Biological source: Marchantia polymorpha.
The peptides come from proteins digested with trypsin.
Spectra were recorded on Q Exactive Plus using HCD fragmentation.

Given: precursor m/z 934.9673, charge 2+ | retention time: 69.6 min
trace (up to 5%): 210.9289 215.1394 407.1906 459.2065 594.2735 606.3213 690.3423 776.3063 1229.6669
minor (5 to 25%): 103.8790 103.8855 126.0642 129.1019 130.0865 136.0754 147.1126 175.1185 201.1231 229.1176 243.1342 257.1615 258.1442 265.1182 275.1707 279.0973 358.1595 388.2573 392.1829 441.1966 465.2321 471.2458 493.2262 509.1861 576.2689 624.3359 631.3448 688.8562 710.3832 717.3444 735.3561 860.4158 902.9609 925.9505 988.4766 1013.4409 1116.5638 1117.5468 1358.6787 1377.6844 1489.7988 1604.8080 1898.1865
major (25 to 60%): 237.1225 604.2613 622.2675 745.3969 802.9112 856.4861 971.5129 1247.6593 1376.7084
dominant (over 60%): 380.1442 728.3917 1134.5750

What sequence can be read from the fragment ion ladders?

Neutral precursor mass: 1867.920 Da, from m/z 934.9673 at charge 2+.

The y-ion series, read from the C-terminus, with a start of 19.018 (water plus a proton):
y1 147.1126: +128.0948 = K
y2 275.1707: +128.0581 = Q
y3 388.2573: +113.0866 = L/I
y? 631.3448: +243.0875 = a gap that fits D + Q, or E + N, or G + W (order open)
y? 728.3917: +97.0469 = P
y? 856.4861: +128.0944 = K
y? 971.5129: +115.0268 = D
y? 1134.5750: +163.0621 = Y
y? 1247.6593: +113.0843 = L/I
y? 1376.7084: +129.0491 = E
y? 1489.7988: +113.0904 = L/I
y? 1604.8080: +115.0092 = D
Between the last y ion and the whole peptide (MH+): 264.12 = a gap that fits T + Y (order open)

b ions, from the N-terminus, starting at a proton (1.007):
b2 265.1182: +264.1109 = a gap that fits T + Y (order open)
b3 380.1442: +115.0260 = D
b4 493.2262: +113.0820 = L/I
b5 622.2675: +129.0413 = E
b6 735.3561: +113.0886 = L/I
b8 1013.4409: +278.0848 = a gap that fits D + Y, or M + M(+15.99) (order open)

Combined: [264.1109 Da]DLELYDKP[243.0875 Da]LQK. These steps give only the mass of each gap. L = Leu or Ile.

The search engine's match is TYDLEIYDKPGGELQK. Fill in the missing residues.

TY weighs 264.111, for the gap of 264.1109.
GGE weighs 243.086, for the gap of 243.0875.
Calculated mass 1867.920 Da; observed 1867.920 Da.

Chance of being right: 99%
Explained peaks:
147.1126	y1+
275.1707	y2+
388.2573	y3+
631.3448	y6+
728.3917	y7+
856.4861	y8+
971.5129	y9+
1134.5750	y10+
1247.6593	y11+
624.3359	y11++
1376.7084	y12+
688.8562	y12++
1489.7988	y13+
745.3969	y13++
1604.8080	y14+
802.9112	y14++
265.1182	b2+
380.1442	b3+
493.2262	b4+
622.2675	b5+
735.3561	b6+
1013.4409	b8+
129.1019	y1-H2O+
130.0865	y1-NH3+
257.1615	y2-H2O+
258.1442	y2-NH3+
710.3832	y7-H2O+
1116.5638	y10-H2O+
1117.5468	y10-NH3+
1358.6787	y12-H2O+
604.2613	b5-H2O+
717.3444	b6-H2O+
237.1225	a2+
465.2321	a4+
594.2735	a5+
925.9505	p-H2O++
201.1231	internal-DL-CO
215.1394	internal-LE-CO
229.1176	internal-DL
243.1342	internal-LE
279.0973	internal-YD
358.1595	internal-DLE
392.1829	internal-YDL
407.1906	internal-YDK
471.2458	internal-DLEI
136.0754	imm. Y